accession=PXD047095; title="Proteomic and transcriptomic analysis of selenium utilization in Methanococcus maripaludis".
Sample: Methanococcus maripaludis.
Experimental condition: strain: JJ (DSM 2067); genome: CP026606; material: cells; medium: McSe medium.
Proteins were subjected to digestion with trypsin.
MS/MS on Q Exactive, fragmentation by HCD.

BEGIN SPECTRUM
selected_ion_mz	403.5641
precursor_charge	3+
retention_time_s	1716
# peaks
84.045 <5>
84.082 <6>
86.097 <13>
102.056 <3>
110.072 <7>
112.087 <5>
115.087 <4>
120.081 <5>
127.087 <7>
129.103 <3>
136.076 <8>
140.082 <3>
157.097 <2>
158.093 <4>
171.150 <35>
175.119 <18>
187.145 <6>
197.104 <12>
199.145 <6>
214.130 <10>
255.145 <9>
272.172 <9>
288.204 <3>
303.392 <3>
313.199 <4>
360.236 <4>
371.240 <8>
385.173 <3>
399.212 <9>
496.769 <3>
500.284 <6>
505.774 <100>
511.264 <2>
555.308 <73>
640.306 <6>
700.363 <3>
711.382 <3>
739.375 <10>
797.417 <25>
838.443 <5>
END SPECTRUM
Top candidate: VVGRPAEEVPR
Posterior probability: 99%
Other candidates: none in contention
Modifications: none | Molecular formula: C52H89N17O16 | Mass error: +2.6 ppm | Intensity explained: 77% | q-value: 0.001 | Neutral mass: 1207.670 Da | Specificity: one end was not made by the enzyme
Peak assignments: 84.045 (Imm-E-H2O); 102.056 (Imm-E); 112.087 (Imm-R-NH3); 129.103 (internal-VG-CO); 157.097 (internal-VG); 158.093 (y1-NH3); 171.150 (a2); 175.119 (y1); 199.145 (b2); 214.130 (internal-GR); 255.145 (y2-NH3); 272.172 (y2); 313.199 (internal-VGR); 371.240 (y3); 399.212 (y7++); 496.769 (y9-H2O++); 500.284 (y4); 505.774 (y9++); 555.308 (y10++); 700.363 (y6); 797.417 (y7); 838.443 (b8)